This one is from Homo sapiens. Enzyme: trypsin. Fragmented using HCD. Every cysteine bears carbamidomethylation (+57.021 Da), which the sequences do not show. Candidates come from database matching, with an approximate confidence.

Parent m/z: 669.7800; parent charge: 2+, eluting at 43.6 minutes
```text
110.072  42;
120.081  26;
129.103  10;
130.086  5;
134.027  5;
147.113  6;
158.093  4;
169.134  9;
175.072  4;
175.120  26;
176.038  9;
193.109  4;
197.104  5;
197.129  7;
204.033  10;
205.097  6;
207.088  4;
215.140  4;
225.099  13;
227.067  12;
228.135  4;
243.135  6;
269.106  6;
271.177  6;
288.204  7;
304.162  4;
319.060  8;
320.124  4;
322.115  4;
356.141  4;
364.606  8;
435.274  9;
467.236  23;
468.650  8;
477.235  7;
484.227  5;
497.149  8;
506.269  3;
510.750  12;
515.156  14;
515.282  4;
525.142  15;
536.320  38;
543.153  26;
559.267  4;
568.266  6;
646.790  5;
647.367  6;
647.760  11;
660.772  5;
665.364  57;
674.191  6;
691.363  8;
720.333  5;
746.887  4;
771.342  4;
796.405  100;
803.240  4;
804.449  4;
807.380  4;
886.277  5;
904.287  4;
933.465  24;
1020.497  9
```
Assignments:
y1 +R: 175.120
y2 +L: 288.204
y3 +F: 435.274
y4 +T: 536.320
y5 +E: 665.364
y6 +M: 796.405
y7 +H: 933.465
y7++: 467.236
y8 +S: 1020.497
y8++: 510.750
y9++ +D: 568.266
b7: 904.287
y1-NH3: 158.093
y2-NH3: 271.177
b7-H2O: 886.277
prec-H2O++: 660.772
internal SH-CO: 197.104
internal SH-H2O: 207.088
internal SH: 225.099
internal HM: 269.106
internal SHM: 356.141
imm. H: 110.072
imm. F: 120.081
Candidate sequences:
* (+43.01)-CDSHMETFLR: high
Modified residues: carbamylation on the N-terminus
Formula: C54H83N17O19S2
Monoisotopic mass: 1337.5493 Da
Intensity explained: 61%
Backbone bonds with an ion: 9 of 9
Protein: Proline dehydrogenase 1, mitochondrial (PRODH, O43272)
Residues: 208-217